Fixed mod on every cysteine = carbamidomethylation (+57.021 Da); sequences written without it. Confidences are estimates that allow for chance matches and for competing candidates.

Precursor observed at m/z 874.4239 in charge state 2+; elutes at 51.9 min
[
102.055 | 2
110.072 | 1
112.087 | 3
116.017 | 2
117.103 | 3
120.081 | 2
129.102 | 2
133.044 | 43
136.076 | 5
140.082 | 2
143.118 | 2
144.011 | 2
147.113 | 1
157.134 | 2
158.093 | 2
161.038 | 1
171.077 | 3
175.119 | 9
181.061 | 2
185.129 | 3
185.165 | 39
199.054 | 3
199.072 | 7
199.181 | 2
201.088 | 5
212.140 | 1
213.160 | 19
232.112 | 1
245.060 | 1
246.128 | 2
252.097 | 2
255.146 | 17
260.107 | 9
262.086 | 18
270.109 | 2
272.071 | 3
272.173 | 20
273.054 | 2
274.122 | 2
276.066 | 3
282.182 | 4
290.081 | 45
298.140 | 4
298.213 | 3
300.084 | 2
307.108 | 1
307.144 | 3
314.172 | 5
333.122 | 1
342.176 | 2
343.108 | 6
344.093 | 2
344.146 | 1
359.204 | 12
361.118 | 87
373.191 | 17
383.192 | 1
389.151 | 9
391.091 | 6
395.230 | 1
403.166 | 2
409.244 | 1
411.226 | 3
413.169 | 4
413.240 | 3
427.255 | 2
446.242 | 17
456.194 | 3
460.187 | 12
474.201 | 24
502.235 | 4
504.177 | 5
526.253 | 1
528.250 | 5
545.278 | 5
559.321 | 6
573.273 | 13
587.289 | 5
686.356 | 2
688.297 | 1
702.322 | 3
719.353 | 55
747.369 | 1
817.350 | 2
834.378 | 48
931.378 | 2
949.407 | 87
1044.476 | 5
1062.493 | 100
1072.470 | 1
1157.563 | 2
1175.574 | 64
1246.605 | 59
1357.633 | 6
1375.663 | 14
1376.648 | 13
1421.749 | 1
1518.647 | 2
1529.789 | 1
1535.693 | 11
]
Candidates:
* IVCEALIDDCISSPR, 99%
Modified residues: only the fixed ones; Elemental formula: C72H122N20O26S2; Monoisotopic mass: 1746.8281 Da; Cleavages seen: 13 of 14; Precursor neutral mass: 1746.833 Da; Order not fixed by the main ion series: I1-V2
Identified fragments: {"102.055": "Imm-E", "112.087": "Imm-R-NH3", "133.044": "Imm-C(cam)", "157.134": "int AL-CO", "158.093": "y1-NH3", "175.119": "y1", "185.129": "int AL", "185.165": "a2", "201.088": "int EA", "213.160": "b2", "232.112": "int VC-CO", "246.128": "int CI-CO", "255.146": "y2-NH3", "260.107": "int VC", "262.086": "int CE-CO", "272.071": "int CE-H2O", "272.173": "y2", "274.122": "int CI", "276.066": "int DC", "290.081": "int CE", "298.213": "int ALI", "314.172": "int EAL", "342.176": "y3-NH3", "343.108": "int CEA-H2O", "344.146": "int IDD", "359.204": "y3", "361.118": "int CEA", "373.191": "b3", "389.151": "int VCE", "391.091": "int DDC", "413.240": "int ALID", "427.255": "int EALI", "446.242": "y4", "460.187": "int VCEA", "474.201": "int CEAL", "502.235": "b4", "504.177": "int IDDC", "545.278": "a5", "559.321": "y5", "573.273": "b5", "686.356": "b6", "702.322": "y6-NH3", "719.353": "y6", "817.350": "y7-NH3", "834.378": "y7", "949.407": "y8", "1044.476": "y9-H2O", "1062.493": "y9", "1157.563": "y10-H2O", "1175.574": "y10", "1246.605": "y11", "1375.663": "y12", "1535.693": "y13"}

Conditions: Proteins were digested with trypsin. Which instrument? Q Exactive.